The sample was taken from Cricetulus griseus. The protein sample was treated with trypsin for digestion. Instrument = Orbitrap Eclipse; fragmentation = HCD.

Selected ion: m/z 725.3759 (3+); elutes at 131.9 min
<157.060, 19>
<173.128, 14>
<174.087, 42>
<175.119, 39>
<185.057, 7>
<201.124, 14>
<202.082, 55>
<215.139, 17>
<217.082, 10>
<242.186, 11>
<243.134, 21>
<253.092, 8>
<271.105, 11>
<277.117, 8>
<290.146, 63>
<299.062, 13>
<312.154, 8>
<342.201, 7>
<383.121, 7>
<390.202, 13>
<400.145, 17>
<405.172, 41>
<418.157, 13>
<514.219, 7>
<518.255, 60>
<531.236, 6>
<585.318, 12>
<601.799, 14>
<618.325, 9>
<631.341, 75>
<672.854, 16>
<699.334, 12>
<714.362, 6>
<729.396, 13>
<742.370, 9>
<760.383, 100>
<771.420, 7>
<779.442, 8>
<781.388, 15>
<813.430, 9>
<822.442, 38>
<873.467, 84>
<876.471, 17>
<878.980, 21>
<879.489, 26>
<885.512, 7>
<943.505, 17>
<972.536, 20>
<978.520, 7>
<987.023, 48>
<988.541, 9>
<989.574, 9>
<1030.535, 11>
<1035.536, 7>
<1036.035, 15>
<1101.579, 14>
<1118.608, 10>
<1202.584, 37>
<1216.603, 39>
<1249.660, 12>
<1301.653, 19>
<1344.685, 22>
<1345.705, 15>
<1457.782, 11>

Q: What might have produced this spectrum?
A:
1) NSSELSVLKDEVLEILDDR (confident)

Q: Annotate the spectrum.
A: y6 at 760.383; y7 at 873.467; y5 at 631.341; y2 at 290.146; y4 at 518.255; b2 at 202.082; y17(2+) at 987.023; a2 at 174.087; y3 at 405.172; y10 at 1216.603; y1 at 175.119; y14(2+) at 822.442; b11 at 1202.584; y15(2+) isotope at 879.489; y11 at 1344.685; int(EL) at 243.134; y15(2+) at 878.980; y8 at 972.536; b12 at 1301.653; b16-H2O(2+) at 876.471; int(EL-CO) at 215.139; b4-H2O at 400.145; y16(2+) at 943.505; y11(2+) at 672.854; int(LS-CO) at 173.128; b11(2+) at 601.799; y9 at 1101.579; int(LS) at 201.124; y12(2+) at 729.396; b4 at 418.157; b7-H2O at 699.334; y18(2+) at 1030.535; y12 at 1457.782; int(LK) at 242.186; b3-H2O at 271.105; int(SE) at 217.082; y6-H2O at 742.370; y14-H2O(2+) at 813.430; y17-NH3(2+) at 978.520; b5-NH3 at 514.219; int(EVL) at 342.201; b2-NH3 at 185.057; b5 at 531.236

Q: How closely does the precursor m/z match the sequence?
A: By calculation the m/z is 725.3777, which means an error of -2.5 ppm.

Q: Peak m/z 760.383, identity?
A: For m/z 760.383, the assignment is y6: the last 6 residues (EILDDR), charge 1+.